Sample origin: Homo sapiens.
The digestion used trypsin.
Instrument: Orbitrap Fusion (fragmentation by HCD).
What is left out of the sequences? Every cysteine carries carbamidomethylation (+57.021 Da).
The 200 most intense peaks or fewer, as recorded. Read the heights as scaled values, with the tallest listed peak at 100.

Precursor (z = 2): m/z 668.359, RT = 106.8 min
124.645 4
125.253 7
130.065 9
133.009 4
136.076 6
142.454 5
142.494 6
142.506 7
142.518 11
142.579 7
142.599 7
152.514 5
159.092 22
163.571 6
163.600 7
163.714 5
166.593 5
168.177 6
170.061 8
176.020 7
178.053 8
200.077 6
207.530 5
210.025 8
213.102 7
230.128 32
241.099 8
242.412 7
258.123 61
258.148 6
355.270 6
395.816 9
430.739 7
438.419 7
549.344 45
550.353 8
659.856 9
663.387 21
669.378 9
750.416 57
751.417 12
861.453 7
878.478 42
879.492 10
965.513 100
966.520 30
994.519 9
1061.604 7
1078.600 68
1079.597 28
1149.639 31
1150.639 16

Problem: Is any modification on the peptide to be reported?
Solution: Yes: a heavy SILAC label on R12.

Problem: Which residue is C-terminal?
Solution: Arginine, symbol R.

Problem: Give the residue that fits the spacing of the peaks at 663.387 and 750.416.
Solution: The step is 87.029; serine (S) has residue mass 87.032 and matches it.

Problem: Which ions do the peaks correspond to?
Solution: 549.34 y5, 663.39 y6, 750.42 y7, 878.48 y8, 965.51 y9, 1078.60 y10, 1149.64 y11, 258.12 b2, 861.45 y8-NH3, 430.74 y8-H2O(2+), 230.13 a2, 659.86 prec-NH3(2+), 159.09 imm W, 751.42 y7+i, 966.52 y9+i, 1079.60 y10+i, 1150.64 y11+i

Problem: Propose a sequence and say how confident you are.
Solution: WALSQSNPSALR[+6.0201] (very strong)